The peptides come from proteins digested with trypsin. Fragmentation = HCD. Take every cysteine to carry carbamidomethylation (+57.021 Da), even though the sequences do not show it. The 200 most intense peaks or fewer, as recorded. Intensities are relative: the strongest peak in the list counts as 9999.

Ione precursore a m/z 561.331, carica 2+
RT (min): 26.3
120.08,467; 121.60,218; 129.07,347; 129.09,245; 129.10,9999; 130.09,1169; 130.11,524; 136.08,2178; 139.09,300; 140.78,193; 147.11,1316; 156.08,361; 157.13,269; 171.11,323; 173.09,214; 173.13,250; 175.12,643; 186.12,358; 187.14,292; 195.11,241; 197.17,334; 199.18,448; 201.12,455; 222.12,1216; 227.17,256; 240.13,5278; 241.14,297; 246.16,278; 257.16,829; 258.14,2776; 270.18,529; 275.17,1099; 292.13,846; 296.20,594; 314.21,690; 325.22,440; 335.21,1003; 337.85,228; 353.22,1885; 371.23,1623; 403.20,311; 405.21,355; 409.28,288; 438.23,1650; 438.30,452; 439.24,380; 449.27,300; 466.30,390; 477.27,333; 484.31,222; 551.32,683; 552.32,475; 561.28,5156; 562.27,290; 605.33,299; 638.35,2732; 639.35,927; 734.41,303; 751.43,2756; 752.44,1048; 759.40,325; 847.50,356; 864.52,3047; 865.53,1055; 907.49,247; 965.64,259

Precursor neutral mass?
1120.647 Da [(m/z − 1.00728) × 2].

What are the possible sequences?
EKLLSLYQK 99%

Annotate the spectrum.
129.10 [y1-H2O]; 240.13 [b2-H2O]; 864.52 [y7]; 258.14 [b2]; 751.43 [y6]; 638.35 [y5]; 136.08 [immonium Y]; 353.22 [b3-H2O]; 438.23 [y3]; 371.23 [b3]; 147.11 [y1]; 130.09 [y1-NH3]; 275.17 [y2]; 752.44 [y6+i]; 639.35 [y5+i]; 292.13 [internal YQ]; 257.16 [y2-H2O]; 314.21 [internal LLS]; 551.32 [y4]; 296.20 [internal LLS-H2O]; 130.11 [y1-H2O+i]; 552.32 [y4+i]; 201.12 [internal LS]; 199.18 [internal LL-CO]; 466.30 [b4-H2O]; 439.24 [y3+i]; 405.21 [internal LYQ]; 477.27 [internal LSLY]; 734.41 [y6-NH3]; 241.14 [b2-H2O+i]; 227.17 [internal LL]; 173.13 [internal LS-CO]; 484.31 [b4]

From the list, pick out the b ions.
b2, b3 and b4.

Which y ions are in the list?
y1, y2, y3, y4, y5, y6 and y7.

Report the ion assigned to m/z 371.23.
Ion: b3. m/z: 371.23. Corresponds to the first 3 residues (EKL), charge 1+.